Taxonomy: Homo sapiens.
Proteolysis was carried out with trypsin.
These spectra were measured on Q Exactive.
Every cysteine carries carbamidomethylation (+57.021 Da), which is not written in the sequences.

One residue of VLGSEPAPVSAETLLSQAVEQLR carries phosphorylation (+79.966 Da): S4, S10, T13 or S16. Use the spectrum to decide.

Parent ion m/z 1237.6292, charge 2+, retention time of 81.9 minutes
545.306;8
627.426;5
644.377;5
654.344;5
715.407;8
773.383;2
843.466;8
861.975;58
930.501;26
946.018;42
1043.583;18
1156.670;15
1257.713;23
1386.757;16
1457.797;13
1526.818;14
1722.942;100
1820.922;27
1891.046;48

Fits S10, not T13: y11 at 1257.713, y12 at 1386.757 and y13 at 1457.797. When tested against b7 at 654.344 and y16 at 1820.922, the placement at S10 holds and the placement at S4 does not. Checked against y8 at 930.501, y9 at 1043.583 and y11 at 1257.713: S10 fits, no fit for S16. Site: S10. Peptide: VLGSEPAPVS(+79.97)AETLLSQAVEQLR.

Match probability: 99%
Assignments:
m/z 545.31: y4
m/z 644.38: y5
m/z 715.41: y6
m/z 843.47: y7
m/z 930.50: y8
m/z 1043.58: y9
m/z 1156.67: y10
m/z 1257.71: y11
m/z 1386.76: y12
m/z 1457.80: y13
m/z 1820.92: y16
m/z 654.34: b7
m/z 1526.82: y14-H3PO4
m/z 1722.94: y16-H3PO4
m/z 861.98: y16-H3PO4++
m/z 1891.05: y18-H3PO4
m/z 946.02: y18-H3PO4++